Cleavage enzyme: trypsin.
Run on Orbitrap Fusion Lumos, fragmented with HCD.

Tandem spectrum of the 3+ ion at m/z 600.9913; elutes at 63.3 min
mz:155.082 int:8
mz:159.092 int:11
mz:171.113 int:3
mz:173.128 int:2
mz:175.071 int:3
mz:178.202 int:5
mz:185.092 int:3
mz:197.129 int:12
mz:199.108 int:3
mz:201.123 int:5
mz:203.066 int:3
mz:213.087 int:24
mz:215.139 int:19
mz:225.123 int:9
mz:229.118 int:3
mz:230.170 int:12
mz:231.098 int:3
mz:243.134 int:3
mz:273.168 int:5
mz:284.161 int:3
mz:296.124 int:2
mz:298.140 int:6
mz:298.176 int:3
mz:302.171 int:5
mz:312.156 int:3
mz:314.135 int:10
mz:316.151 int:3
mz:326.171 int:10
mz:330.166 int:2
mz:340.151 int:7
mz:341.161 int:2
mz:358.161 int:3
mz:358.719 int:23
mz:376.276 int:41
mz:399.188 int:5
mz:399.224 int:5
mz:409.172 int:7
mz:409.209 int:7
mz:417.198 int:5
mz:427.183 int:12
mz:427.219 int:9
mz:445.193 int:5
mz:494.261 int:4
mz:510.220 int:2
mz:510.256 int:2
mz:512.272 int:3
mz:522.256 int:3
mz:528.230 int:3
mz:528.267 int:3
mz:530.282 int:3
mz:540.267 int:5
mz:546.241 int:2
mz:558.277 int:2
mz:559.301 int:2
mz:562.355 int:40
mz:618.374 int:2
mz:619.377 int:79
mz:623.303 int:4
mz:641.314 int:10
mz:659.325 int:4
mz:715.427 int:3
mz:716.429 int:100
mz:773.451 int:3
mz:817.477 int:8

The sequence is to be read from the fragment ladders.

A precursor at m/z 600.9913 with charge 3+ means a neutral mass of 1799.952 Da.

y series, C-terminal residue first, counted from water plus a proton (19.018):
y1 376.276: +357.258 = K(+229.16)
y2 562.355: +186.079 = W
y3 619.377: +57.022 = G
y4 716.429: +97.052 = P
y5 817.477: +101.048 = T
Spacing between the final y ion and MH+: 983.48 = a gap (residues unknown)

Stepping through the b ions from the N-terminus, beginning from a proton (1.007):
b2 243.134: +242.127 = a mass that would fit E + L/I
b3 358.161: +115.027 = D
b4 445.193: +87.032 = S
b5 558.277: +113.084 = L/I
b6 659.325: +101.048 = T

b 659.325 plus y 817.477 differs from the neutral mass plus two protons by 325.16 = a gap (residues unknown)

What the steps support is <gap 242.127>DSLT<gap 325.16>TPGWK(+229.16); they leave the rest open. Leu and Ile weigh the same, so both are written L.

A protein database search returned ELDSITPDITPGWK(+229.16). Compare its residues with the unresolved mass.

EL accounts for the 242.127 gap (calc. 242.127).
PDI accounts for the 325.16 gap (calc. 325.164).
Whole peptide: calculated 1799.951 Da, measured 1799.952.

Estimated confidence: firm
What each peak is: 155.08 [int(PG)], 159.09 [imm(W)], 171.11 [int(TP-CO)], 173.13 [int(SI-CO)], 175.07 [int(DS-CO)], 185.09 [int(PD-CO)], 199.11 [int(TP)], 201.12 [int(SI)], 203.07 [int(DS)], 213.09 [int(PD)], 215.14 [a2], 225.12 [b2-H2O], 229.12 [int(LD)], 230.17 [tag ion], 243.13 [b2], 273.17 [y2-NH3++], 284.16 [int(SIT-H2O)], 296.12 [int(TPD-H2O)], 298.14 [int(LDS-H2O)], 302.17 [int(SIT)], 314.14 [int(TPD)], 316.15 [int(LDS)], 326.17 [int(PDI)], 330.17 [a3], 340.15 [b3-H2O], 341.16 [int(PGW)], 358.16 [b3], 358.72 [y4++], 376.28 [y1], 399.22 [int(SITP)], 417.20 [a4], 427.18 [b4-H2O], 427.22 [int(ITPD)], 445.19 [b4], 530.28 [a5], 540.27 [b5-H2O], 558.28 [b5], 562.36 [y2], 619.38 [y3], 641.31 [b6-H2O], 659.33 [b6], 716.43 [y4], 817.48 [y5]